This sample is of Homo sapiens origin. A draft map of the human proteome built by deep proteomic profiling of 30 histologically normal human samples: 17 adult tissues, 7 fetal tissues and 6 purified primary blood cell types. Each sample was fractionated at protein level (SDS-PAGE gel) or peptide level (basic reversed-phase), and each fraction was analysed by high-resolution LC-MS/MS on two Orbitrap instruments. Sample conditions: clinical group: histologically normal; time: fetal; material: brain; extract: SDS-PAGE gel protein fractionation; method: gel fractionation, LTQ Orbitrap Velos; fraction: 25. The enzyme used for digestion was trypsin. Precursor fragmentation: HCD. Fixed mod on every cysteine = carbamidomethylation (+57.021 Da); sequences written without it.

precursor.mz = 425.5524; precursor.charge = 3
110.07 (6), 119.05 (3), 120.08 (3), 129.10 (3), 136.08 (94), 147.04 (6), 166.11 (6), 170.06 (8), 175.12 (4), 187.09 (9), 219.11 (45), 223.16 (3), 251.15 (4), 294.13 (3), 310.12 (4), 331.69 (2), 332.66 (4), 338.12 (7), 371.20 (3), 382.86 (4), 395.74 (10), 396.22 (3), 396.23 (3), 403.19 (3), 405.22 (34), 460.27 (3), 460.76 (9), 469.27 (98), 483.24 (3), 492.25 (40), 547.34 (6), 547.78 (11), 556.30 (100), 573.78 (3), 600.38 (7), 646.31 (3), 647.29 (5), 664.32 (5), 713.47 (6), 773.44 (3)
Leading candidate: [Carbamyl]-YMFSRPFRK
Confidence in the match: 90%
Calculated monoisotopic mass: 1273.6390 Da; Precursor error: -2.8 ppm; Intensity explained: 42%; Protein's organism: Homo sapiens; Measured neutral mass: 1273.635 Da; Order not shown by the fragments: Y1-M2, S4-R5, P6-K9
Fragment assignments: 120.08 -> imm(F), 129.10 -> y1-H2O, 136.08 -> imm(Y), 310.12 -> a2, 338.12 -> b2, 395.74 -> y6++, 460.27 -> y7-H2O++, 460.76 -> y7-NH3++, 469.27 -> y7++, 547.34 -> y4, 773.44 -> y6-NH3